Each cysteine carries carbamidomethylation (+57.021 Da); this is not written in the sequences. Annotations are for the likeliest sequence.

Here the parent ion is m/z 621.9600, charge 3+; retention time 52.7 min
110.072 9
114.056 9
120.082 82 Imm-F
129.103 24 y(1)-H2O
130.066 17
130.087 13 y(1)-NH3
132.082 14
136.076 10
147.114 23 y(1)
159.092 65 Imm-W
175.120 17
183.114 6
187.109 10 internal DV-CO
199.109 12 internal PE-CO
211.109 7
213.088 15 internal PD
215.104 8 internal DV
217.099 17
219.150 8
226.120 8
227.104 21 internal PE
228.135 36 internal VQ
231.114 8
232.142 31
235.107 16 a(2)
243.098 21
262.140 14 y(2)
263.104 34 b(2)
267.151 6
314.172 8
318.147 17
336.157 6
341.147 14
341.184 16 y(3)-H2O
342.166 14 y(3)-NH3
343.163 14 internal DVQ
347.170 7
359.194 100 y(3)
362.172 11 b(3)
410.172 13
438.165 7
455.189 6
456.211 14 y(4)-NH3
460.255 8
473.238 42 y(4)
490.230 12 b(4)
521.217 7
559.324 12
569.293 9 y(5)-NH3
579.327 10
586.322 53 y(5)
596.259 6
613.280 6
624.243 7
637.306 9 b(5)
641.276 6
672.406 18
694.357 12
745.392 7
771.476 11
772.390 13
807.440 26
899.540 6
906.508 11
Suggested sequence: FDVQFPEN[+0.9840]NWINPDK
Probability correct: 50%
Other possibilities: FDVQFPENN[+0.9840]WINPDK (prob. 40%); FDVQFPENNWINPDK picked at isotope +1 (prob. 5%)
Taxon: Homo sapiens
Measured neutral mass: 1862.858 Da

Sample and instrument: This sample is of Homo sapiens origin. The peptides result from digestion with trypsin. How were the ions fragmented? By HCD.